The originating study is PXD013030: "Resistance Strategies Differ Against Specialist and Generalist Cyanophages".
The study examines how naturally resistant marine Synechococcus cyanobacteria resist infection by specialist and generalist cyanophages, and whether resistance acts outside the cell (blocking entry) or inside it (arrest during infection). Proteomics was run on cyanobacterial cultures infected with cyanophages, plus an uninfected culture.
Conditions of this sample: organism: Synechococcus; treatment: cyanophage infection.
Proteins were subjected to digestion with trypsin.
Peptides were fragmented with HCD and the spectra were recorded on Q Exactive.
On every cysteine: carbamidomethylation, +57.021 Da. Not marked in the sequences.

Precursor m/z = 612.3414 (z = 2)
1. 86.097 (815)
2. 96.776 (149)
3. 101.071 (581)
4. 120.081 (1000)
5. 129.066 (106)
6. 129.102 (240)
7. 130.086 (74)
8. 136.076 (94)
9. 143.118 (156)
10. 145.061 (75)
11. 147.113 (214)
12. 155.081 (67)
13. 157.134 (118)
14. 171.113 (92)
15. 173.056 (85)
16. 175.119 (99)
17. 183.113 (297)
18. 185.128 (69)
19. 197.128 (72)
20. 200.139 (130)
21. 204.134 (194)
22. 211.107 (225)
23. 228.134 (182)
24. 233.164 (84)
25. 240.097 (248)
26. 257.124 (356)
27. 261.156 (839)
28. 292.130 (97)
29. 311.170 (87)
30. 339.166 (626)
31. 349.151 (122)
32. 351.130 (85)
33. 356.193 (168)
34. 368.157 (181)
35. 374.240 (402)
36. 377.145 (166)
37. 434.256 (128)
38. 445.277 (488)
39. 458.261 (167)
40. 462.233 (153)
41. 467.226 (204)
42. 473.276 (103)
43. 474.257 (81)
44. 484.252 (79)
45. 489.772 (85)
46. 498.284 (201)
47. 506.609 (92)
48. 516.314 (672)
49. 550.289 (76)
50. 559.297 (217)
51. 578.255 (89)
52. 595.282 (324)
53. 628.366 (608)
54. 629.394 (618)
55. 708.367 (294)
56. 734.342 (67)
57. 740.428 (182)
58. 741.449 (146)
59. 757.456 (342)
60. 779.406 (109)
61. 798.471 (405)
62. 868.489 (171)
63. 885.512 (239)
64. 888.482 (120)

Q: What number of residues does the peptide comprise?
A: 12 residues in total.

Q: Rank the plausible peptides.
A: (-17.03)-QVQQQLAALGGK (0.99)

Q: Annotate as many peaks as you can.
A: 86.10 [immonium L/I], 101.07 [immonium Q], 129.10 [y1-H2O], 130.09 [y1-NH3], 143.12 [internal LG-CO], 147.11 [y1], 157.13 [internal LA-CO], 171.11 [internal LG], 183.11 [a2], 185.13 [internal LA], 200.14 [internal VQ-CO], 204.13 [y2], 211.11 [b2], 228.13 [internal VQ], 257.12 [internal QQ], 261.16 [y3], 311.17 [a3], 339.17 [b3], 356.19 [internal VQQ], 374.24 [y4], 445.28 [y5], 467.23 [b4], 484.25 [internal VQQQ], 516.31 [y6], 578.26 [b5-NH3], 595.28 [b5], 629.39 [y7], 708.37 [b6], 740.43 [y8-NH3], 757.46 [y8], 779.41 [b7], 868.49 [y9-NH3], 885.51 [y9]

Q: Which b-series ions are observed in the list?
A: b2, b3, b4, b5, b6 and b7.

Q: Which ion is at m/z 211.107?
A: You are looking at b2 at m/z 211.107, which corresponds to the first 2 residues (QV), charge 1+.

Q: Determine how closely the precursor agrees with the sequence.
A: Calculated m/z: 612.3408; error: +1.0 ppm.

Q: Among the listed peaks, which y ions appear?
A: y1, y2, y3, y4, y5, y6, y7, y8 and y9.